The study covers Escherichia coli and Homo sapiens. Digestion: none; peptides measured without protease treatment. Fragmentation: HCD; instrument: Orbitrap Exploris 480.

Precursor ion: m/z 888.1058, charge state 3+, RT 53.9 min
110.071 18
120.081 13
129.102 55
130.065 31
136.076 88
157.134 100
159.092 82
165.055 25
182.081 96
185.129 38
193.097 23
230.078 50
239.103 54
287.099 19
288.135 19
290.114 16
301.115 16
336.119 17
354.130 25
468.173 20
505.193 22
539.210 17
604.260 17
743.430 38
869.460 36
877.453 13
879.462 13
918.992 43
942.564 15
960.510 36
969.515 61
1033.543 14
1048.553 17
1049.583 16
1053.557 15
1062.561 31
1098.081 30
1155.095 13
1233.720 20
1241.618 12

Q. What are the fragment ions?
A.
y1 182.081
y2 239.103
y3 354.130
y4 468.173
y5 539.210
b2 185.129
b7 743.430
b9 942.564
b11 1233.720
b15^2 869.460
b16^2 918.992
b17^2 969.515
b18^2 1062.561
b19^2 1098.081
b20^2 1155.095
y3-18 336.119
b17-18^2 960.510
b18-18^2 1053.557
a2 157.134
internal ND 230.078
internal NDG 287.099
internal TW 288.135
internal AND 301.115
internal PDYE 505.193
internal PDYEV 604.260
imm. Y 136.076
imm. W 159.092

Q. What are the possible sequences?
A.
#1 AISTEKIKAKYPDYEVTWANDGY (confidence 99%)